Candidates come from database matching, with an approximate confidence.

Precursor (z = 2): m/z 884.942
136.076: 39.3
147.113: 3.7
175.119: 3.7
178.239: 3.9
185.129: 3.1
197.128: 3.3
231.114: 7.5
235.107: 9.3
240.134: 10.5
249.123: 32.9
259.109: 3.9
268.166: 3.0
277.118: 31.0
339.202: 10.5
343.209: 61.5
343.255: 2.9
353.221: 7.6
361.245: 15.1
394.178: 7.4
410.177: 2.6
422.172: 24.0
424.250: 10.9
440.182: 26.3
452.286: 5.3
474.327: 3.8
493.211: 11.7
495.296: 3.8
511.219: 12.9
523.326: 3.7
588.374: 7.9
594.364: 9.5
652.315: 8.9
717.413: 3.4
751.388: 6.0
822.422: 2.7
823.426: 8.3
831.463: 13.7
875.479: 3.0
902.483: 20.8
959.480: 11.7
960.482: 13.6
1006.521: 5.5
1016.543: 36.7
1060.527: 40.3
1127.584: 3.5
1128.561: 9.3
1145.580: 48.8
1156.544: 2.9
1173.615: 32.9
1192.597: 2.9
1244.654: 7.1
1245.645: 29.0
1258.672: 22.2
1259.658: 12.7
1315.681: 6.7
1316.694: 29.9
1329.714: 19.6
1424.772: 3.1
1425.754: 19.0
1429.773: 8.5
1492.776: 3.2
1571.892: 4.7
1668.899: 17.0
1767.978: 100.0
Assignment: EFYAIENANENITLK
Estimated probability: 99%
Molecular formula: C79H121N19O27
Intensity explained: 43%
Bond coverage: 12 of 14
Observed mass: 1767.869 Da
Order not fixed by the main ion series: E1-F2, T13-L14
Peak identities:
mz,ion
136.076,imm Y
147.113,y1
185.129,internal AI
235.107,internal YA
249.123,a2
259.109,b2-H2O
277.118,b2
361.245,y3
422.172,b3-H2O
440.182,b3
474.327,y4
493.211,b4-H2O
511.219,b4
588.374,y5
717.413,y6
831.463,y7
902.483,y8
1016.543,y9
1127.584,y10-H2O
1128.561,y10-NH3
1145.580,y10
1258.672,y11
1329.714,y12
1492.776,y13

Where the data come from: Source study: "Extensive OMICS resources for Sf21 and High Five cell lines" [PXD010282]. Species listed for the study: Spodoptera frugiperda and Trichoplusia ni. Experimental condition: strain: High Five; material: cells; extract: tryptic peptides, high pH reversed-phase prefractionated; method: MaxQuant Andromeda peak list, HCD FTMS. Cleaved with trypsin. Fragments with a clear isotope pattern were recalculated as singly charged ions.